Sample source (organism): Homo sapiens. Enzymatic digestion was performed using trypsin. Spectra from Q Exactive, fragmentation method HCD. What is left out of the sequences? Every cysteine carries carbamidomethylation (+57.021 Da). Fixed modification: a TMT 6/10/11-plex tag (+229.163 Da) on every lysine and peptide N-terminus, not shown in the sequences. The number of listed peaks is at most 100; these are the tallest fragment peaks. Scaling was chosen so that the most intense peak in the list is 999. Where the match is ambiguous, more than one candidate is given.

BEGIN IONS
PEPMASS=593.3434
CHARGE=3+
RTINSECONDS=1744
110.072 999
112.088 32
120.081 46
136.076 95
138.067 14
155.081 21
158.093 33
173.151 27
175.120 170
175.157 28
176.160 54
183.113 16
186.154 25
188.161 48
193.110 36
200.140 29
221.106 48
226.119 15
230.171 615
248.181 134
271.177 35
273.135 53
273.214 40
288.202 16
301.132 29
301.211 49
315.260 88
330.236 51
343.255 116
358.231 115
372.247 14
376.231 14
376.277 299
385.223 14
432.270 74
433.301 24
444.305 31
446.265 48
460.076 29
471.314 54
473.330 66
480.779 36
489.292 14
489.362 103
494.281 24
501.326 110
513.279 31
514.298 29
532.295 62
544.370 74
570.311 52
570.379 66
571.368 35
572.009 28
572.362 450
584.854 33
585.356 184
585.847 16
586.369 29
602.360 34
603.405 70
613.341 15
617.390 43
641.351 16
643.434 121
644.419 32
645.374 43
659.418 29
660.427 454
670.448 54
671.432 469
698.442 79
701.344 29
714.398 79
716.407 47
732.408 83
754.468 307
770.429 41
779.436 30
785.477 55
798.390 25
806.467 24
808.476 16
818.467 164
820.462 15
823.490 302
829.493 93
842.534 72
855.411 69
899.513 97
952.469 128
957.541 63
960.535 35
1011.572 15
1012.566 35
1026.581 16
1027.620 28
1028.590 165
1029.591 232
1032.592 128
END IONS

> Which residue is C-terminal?
Lysine, symbol K.

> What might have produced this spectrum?
LTGAVM(ox)HYGNLK (confidence 99%)

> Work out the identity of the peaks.
y1 376.277 | y2 489.362 | y3 603.405 | y4 660.427 | y5 823.490 | y6^2 480.779 | b1 343.255 | b2 444.305 | b3 501.326 | b4 572.362 | b5 671.432 | b6 818.467 | y5-17 806.467 | b6-64 754.468 | a1 315.260 | a3 473.330 | a4 544.370 | a5 643.434 | parent-64^3 572.009 | int HY-28 273.135 | int HY 301.132 | H immonium 110.072 | Y immonium 136.076 | tag ion 230.171
Probably mixed in: QINLSNIR, 2+, precursor 593.86. Ions: y1 175.120 | y2 288.202 | b2 471.314 | b3 585.356 | y5 602.360 | b4 698.442 | y6 716.407 | b5 785.477 | y7 829.493 | b6 899.513